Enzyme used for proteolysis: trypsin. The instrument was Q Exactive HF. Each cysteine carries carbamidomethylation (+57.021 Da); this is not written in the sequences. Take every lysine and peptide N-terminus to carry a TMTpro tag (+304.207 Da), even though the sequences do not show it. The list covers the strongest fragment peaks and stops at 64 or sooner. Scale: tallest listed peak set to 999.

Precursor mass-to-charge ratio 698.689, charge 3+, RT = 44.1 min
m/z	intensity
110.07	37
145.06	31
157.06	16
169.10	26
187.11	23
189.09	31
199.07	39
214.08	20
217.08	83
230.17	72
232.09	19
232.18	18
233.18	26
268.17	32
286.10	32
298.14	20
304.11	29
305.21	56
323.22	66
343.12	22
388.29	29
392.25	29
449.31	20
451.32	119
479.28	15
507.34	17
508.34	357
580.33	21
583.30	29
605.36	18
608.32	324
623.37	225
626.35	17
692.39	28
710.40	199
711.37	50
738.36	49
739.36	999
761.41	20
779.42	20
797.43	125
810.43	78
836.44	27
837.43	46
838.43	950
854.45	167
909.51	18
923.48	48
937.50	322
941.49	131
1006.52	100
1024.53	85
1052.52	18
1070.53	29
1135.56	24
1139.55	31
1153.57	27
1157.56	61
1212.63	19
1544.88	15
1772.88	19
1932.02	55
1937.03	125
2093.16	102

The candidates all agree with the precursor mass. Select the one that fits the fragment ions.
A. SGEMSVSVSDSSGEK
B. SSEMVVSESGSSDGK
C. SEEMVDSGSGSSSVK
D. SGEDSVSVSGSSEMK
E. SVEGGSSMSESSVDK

B, SSEMVVSESGSSDGK. Totals of matched b and y ions: 2 for A, 17 for B, 2 for C, 3 for D and 2 for E.

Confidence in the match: secure
Interpreted peaks: b4 = 739.36; b5 = 838.43; y2 = 508.34; b3 = 608.32; b6 = 937.50; y3 = 623.37; y4 = 710.40; y6 = 854.45; y7 = 941.49; y5 = 797.43; y1 = 451.32; b7-18 = 1006.52; b7 = 1024.53; int(SE) = 217.08; a5 = 810.43; y9 = 1157.56; tag ion = 305.21; a4 = 711.37; y7-18 = 923.48; y6-17 = 837.43; int(SE-18) = 199.07; int(SES-18) = 286.10; int(SG) = 145.06; y9-18 = 1139.55; int(SE-28) = 189.09; b1 = 392.25; y8 = 1070.53; int(SES) = 304.11; y4-18 = 692.39; y6-18 = 836.44; b8 = 1153.57; int(VS-18) = 169.10; b8-18 = 1135.56; int(VS) = 187.11; a3 = 580.33; int(SGS-18) = 214.08; y5-18 = 779.42; int(SGS) = 232.09; y8-18 = 1052.52; y3-18 = 605.36; a6 = 909.51; b2 = 479.28